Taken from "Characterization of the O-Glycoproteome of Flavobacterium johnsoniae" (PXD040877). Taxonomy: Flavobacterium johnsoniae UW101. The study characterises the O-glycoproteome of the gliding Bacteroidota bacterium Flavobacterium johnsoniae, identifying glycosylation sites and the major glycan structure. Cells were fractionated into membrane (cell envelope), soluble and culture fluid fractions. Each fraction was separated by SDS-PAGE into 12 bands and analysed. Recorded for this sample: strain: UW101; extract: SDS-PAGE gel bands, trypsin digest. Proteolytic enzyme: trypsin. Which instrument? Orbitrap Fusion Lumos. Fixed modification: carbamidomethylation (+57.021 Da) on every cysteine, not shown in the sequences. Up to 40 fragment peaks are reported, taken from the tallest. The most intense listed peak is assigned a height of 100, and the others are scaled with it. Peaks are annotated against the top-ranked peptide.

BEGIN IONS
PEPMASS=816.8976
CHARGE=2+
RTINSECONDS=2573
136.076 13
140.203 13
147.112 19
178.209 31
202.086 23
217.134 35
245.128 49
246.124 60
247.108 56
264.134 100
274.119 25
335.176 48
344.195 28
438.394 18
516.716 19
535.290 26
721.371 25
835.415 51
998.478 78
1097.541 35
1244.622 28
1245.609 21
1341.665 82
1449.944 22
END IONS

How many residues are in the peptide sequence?
Residues: 13.

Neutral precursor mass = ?
The neutral mass is 1631.781 Da, from (m/z − 1.00728) × 2.

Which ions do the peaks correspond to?
y1 +K (147.112), y3 +GM (335.176), y5 +SI (535.290), y6 +W (721.371), y7 +N (835.415), y8 +Y (998.478), y9 +V (1097.541), y10 +F (1244.622), y11 +P (1341.665), b2-H2O (274.119), a2 (264.134), internal-PF-CO (217.134), internal-PF (245.128), internal-PFV (344.195), Y immonium (136.076)

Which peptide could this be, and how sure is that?
QYPFVYNWSIGMK, probability 99%